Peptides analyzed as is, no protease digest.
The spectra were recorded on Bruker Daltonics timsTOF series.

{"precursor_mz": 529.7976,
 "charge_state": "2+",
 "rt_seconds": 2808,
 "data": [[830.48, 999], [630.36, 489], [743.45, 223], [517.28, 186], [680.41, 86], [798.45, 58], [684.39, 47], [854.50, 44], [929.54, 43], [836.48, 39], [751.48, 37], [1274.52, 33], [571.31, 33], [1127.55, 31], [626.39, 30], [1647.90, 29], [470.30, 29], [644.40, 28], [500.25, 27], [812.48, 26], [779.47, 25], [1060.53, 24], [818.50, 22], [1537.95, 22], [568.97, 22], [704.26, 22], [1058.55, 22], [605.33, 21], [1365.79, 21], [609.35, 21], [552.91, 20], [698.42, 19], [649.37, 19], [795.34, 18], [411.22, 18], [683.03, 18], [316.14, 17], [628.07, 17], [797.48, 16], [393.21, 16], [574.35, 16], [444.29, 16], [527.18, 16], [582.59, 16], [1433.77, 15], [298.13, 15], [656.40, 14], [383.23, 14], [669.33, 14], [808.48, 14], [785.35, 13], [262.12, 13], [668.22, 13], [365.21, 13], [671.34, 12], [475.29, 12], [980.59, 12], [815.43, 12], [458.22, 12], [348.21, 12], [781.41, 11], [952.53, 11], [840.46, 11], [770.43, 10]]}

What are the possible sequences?
EVSLLRVGW - 99%

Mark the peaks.
y2 = 262.12, b3-18 = 298.13, b3 = 316.14, b4-18 = 411.22, int SLLR = 470.30, y4-17 = 500.25, y4 = 517.28, y5 = 630.36, b6-18 = 680.41, b6 = 698.42, y6 = 743.45, b7-18 = 779.47, b7 = 797.48, y7-18 = 812.48, y7 = 830.48, b8-18 = 836.48, b8 = 854.50, y8 = 929.54